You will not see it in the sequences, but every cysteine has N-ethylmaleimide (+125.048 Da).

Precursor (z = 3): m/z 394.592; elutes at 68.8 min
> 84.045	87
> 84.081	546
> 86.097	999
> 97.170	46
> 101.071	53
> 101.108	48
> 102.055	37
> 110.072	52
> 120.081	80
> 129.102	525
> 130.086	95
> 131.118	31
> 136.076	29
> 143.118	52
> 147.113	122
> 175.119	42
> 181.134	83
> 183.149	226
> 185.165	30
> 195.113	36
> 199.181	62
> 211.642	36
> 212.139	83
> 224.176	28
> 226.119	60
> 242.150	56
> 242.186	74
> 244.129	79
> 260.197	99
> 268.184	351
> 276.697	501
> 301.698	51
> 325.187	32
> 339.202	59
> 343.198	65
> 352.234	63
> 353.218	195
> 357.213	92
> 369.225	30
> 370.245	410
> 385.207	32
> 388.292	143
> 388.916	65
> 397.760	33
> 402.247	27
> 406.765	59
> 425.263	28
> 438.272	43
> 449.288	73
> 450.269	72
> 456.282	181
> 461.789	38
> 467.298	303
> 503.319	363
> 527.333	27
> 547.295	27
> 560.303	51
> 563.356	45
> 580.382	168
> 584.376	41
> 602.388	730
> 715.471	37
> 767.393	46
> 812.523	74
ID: KLQPIVDKIK - secure
Chemical formula: C55H100N14O14 | Bond coverage: 9 of 9 | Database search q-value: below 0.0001 | Protein match: Eukaryotic translation initiation factor 4G1, isoform B (eIF4G1, A8DZ29) | Observed mass: 1180.754 Da | Stretches of unproven order: none
Peaks accounted for:
> 84.045	87 imm Q-17
> 84.081	546 imm K-17
> 86.097	999 imm L/I
> 97.170	46 n/a
> 101.071	53 imm Q
> 101.108	48 a(1)
> 102.055	37 n/a
> 110.072	52 n/a
> 120.081	80 n/a
> 129.102	525 y(1)-18
> 130.086	95 y(1)-17
> 131.118	31 n/a
> 136.076	29 n/a
> 143.118	52 n/a
> 147.113	122 y(1)
> 175.119	42 n/a
> 181.134	83 n/a
> 183.149	226 n/a
> 185.165	30 n/a
> 195.113	36 n/a
> 199.181	62 n/a
> 211.642	36 n/a
> 212.139	83 n/a
> 224.176	28 b(2)-18
> 226.119	60 int(QP)
> 242.150	56 int(LQ)
> 242.186	74 b(2)
> 244.129	79 int(DK)
> 260.197	99 y(2)
> 268.184	351 n/a
> 276.697	501 n/a
> 301.698	51 y(5)^2
> 325.187	32 n/a
> 339.202	59 int(LQP)
> 343.198	65 int(VDK)
> 352.234	63 b(3)-18
> 353.218	195 b(3)-17
> 357.213	92 int(DKI)
> 369.225	30 n/a
> 370.245	410 b(3)
> 385.207	32 n/a
> 388.292	143 y(3)
> 388.916	65 precursor-17^3
> 397.760	33 y(7)-18^2
> 402.247	27 n/a
> 406.765	59 y(7)^2
> 425.263	28 n/a
> 438.272	43 int(QPIV)
> 449.288	73 b(4)-18
> 450.269	72 b(4)-17
> 456.282	181 int(IVDK)
> 461.789	38 b(8)^2
> 467.298	303 b(4)
> 503.319	363 y(4)
> 527.333	27 y(9)^2
> 547.295	27 n/a
> 560.303	51 n/a
> 563.356	45 b(5)-17
> 580.382	168 b(5)
> 584.376	41 y(5)-18
> 602.388	730 y(5)
> 715.471	37 y(6)
> 767.393	46 n/a
> 812.523	74 y(7)

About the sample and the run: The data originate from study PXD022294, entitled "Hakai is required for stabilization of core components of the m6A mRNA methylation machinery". Source species: Drosophila melanogaster. Digestion was done with trypsin. Recorded with HCD fragmentation (instrument: Q Exactive Plus).